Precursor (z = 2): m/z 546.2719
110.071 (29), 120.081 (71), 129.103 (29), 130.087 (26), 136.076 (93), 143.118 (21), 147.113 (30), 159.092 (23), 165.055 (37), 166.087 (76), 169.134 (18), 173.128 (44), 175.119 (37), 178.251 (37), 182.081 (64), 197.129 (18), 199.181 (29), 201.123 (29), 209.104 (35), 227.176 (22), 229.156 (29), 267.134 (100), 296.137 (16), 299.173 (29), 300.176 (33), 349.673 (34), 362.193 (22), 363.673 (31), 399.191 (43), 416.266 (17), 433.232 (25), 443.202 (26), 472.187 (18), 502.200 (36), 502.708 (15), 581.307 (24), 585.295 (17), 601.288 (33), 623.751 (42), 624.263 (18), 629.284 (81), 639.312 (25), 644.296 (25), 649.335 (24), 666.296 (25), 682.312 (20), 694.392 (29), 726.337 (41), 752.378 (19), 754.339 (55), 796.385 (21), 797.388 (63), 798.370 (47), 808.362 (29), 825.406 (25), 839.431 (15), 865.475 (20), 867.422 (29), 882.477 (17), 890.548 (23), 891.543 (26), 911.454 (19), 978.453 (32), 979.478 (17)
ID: AHSFWPVTF
ID confidence: confident
Alternatives: none found
Chemical formula: C55H70N12O12; Explained intensity: 29%; Backbone bonds with an ion: 7 of 8; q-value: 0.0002; Source protein: NADH-quinone oxidoreductase subunit B (nuoB, Q2RJU6); Protein's organism: Moorella thermoacetica; Termini: one end was not made by the enzyme
Matched peaks: {"y1": 166.087, "y2": 267.134, "y5": 649.335, "b2": 209.104, "b3": 296.137, "b4": 443.202, "b5": 629.284, "b6": 726.337, "b6²⁺": 363.673, "b7": 825.406, "a5": 601.288, "imm(H)": 110.071, "imm(F)": 120.081, "imm(W)": 159.092}

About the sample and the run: organism=Moorella thermoacetica ATCC 39073. Conditions of this sample: strain: ATCC 39073. Digested with trypsin. The peptide ions were fragmented by HCD; the mass spectrometer was Orbitrap Fusion Lumos.